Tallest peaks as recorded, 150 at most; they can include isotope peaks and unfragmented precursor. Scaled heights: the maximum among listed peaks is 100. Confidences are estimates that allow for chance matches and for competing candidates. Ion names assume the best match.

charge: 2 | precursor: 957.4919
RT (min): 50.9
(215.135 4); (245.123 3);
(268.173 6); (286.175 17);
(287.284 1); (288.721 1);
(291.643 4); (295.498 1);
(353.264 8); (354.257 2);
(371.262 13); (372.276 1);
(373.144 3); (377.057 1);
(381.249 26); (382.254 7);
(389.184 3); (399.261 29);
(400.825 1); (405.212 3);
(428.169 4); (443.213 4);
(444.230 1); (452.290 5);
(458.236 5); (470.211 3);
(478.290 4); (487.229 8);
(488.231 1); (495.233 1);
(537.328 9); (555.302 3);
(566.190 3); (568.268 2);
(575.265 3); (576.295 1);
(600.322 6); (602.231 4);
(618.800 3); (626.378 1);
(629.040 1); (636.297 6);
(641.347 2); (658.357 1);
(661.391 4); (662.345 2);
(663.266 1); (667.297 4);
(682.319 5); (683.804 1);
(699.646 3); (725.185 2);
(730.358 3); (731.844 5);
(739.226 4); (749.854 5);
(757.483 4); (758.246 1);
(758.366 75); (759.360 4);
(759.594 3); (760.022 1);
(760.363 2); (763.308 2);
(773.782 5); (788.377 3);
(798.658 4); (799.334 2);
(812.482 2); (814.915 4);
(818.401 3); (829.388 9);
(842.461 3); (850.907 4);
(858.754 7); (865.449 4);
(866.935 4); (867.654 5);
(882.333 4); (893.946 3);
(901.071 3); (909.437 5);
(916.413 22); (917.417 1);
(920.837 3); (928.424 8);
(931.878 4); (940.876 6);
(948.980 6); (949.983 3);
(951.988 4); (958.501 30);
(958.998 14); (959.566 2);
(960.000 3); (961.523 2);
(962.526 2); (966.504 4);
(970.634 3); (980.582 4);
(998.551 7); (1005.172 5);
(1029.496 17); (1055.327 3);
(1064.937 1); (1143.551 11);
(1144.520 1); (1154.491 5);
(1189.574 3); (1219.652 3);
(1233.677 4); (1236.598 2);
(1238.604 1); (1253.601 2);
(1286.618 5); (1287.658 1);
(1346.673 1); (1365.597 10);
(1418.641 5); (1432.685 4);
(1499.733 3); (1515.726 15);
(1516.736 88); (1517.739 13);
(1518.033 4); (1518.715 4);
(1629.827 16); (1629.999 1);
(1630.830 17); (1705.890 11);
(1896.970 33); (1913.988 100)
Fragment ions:
405.212 y3
568.268 y4
682.319 y5
829.388 y6
916.413 y7
1029.496 y8
1143.551 y9
636.297 y10^2
1515.726 y12
758.366 y12^2
814.915 y13^2
865.449 y14^2
286.175 b3
399.261 b4
998.551 b9
1253.601 y10-18
749.854 y12-17^2
381.249 b4-18
948.980 prec-17^2
1913.988 prec
487.229 int PFQN
382.254 b4-18 M+1
488.231 int PFQN M+1
917.417 y7 M+1
Proposed peptide: AITIPFQNISFNYTER, confident, 99%
PTMs: none | Calculated mass: 1912.9683 Da | Precursor neutral mass: 1912.969 Da

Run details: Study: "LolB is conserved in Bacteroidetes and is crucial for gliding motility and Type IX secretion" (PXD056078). Organism(s): Flavobacterium johnsoniae. Proteins were subjected to digestion with trypsin. Source instrument: timsTOF Pro.